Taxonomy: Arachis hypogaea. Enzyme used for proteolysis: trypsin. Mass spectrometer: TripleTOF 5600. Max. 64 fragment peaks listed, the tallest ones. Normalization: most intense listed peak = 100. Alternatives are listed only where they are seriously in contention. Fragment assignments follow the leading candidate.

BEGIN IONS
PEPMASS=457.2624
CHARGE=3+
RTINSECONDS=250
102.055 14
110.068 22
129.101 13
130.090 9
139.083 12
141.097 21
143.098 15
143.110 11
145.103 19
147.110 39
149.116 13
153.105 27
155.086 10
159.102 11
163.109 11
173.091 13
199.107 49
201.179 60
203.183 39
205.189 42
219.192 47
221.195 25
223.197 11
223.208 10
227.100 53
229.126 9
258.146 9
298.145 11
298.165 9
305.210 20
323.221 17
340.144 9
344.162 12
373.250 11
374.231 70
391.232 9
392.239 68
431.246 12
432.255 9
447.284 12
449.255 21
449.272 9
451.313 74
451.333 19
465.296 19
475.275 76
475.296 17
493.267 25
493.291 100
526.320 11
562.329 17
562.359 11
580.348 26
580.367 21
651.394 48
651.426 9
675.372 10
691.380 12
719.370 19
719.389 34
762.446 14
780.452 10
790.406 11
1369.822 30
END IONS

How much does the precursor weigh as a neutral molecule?
The m/z less the proton mass (1.00728), all multiplied by 3, is 1368.765 Da.

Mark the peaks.
y1 = 451.313, y2 = 580.367, y3 = 651.394, y4 = 780.452, b1 = 392.239, b2 = 493.291, b4 = 719.389, b2-H2O = 475.275, a2 = 465.296, a3 = 562.359, Imm-E = 102.055, tag ion = 305.210

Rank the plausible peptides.
1. (itraq8)-STPEAEK(itraq8), probability 0.99